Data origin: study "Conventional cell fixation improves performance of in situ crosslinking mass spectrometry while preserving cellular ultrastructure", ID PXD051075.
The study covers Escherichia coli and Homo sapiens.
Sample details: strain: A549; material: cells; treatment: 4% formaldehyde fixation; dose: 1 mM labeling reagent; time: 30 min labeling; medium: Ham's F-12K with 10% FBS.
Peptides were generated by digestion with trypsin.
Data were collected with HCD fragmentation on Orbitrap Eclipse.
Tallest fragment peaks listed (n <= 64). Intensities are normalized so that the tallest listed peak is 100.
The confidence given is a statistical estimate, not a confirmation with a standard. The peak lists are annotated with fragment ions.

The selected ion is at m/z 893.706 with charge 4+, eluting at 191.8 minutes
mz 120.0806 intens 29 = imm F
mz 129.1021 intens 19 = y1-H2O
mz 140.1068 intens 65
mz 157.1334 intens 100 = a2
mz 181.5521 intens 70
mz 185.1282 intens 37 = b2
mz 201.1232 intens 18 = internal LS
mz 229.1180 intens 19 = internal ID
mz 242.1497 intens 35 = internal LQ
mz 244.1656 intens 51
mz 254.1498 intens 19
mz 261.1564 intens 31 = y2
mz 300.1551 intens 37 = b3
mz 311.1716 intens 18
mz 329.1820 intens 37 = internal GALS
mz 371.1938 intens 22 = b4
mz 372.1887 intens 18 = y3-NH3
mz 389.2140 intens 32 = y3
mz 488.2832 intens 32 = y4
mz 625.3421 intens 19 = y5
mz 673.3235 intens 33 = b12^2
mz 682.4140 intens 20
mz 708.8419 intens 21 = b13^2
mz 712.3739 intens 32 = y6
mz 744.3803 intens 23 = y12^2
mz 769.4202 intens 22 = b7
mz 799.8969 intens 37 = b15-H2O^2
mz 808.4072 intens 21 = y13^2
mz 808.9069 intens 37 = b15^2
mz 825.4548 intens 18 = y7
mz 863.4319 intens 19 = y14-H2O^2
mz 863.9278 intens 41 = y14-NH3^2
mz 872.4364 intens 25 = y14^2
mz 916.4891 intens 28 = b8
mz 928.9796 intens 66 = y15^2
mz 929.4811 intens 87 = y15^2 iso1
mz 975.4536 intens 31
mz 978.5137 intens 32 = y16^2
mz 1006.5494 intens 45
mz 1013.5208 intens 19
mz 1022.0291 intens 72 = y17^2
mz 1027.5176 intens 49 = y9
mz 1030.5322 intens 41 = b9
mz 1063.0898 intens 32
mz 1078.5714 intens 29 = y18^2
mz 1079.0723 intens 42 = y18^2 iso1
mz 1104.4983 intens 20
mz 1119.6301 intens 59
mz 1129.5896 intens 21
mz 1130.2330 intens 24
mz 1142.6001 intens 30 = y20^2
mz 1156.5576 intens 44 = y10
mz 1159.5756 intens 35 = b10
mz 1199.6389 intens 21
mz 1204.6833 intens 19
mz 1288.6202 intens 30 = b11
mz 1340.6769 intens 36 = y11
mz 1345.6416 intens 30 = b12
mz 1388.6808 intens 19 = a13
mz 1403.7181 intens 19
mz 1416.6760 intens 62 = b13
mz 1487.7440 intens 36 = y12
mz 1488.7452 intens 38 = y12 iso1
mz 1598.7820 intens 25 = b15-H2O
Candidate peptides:
* AIDALREFNEEGALSVLQQFK[+56.0262]ESDLSHVQNK (prob. 90%)
PTMs: propionylation on K21 | Molecular formula: C156H247N43O53 | Calculated mass: 3570.7954 Da | Matched intensity: 75% | Bonds covered: 25 of 30 | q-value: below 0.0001 | Taxon: Homo sapiens | Measured neutral mass: 3570.795 Da